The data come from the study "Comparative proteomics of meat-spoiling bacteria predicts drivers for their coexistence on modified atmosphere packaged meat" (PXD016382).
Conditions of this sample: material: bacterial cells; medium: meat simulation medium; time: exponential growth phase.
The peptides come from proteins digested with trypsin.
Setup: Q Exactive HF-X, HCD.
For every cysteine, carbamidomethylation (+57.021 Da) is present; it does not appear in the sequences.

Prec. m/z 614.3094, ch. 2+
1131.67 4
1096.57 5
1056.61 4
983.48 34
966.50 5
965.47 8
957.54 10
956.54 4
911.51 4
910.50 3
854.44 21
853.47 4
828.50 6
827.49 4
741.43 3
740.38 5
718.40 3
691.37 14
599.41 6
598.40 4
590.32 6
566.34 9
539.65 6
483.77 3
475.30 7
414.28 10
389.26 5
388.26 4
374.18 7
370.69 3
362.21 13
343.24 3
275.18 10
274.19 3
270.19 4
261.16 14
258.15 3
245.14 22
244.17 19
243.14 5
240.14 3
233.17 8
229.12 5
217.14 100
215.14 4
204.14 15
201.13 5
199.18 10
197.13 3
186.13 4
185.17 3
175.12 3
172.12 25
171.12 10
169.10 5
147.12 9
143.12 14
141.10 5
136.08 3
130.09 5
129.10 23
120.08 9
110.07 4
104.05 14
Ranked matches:
  MIEYTDLTGGK: 99%
Modified residues: none
Calculated monoisotopic mass: 1226.5853 Da
Error: +15.4 ppm
Bond coverage: 10 of 10
Order not fixed by the main ion series: none
Peak labels:
147.12  y1 +K
204.14  y2 +G
261.16  y3 +G
362.21  y4 +T
475.30  y5 +L
590.32  y6 +D
691.37  y7 +T
854.44  y8 +Y
983.48  y9 +E
1096.57  y10 +I
245.14  b2 +MI
374.18  b3 +E
129.10  y1-H2O
130.09  y1-NH3
186.13  y2-H2O
965.47  y9-H2O
217.14  a2
197.13  int(LT-H2O)
201.13  int(DL-CO)
215.14  int(LT)
229.12  int(DL)
243.14  int(IE)
104.05  imm(M)
136.08  imm(Y)
Further peaks fit a co-eluting peptide: GLVENNPIIAGK, charge 2, m/z 612.86; its peaks: b2 171.12, b3 270.19, y3 275.18, y4 388.26, y6 598.40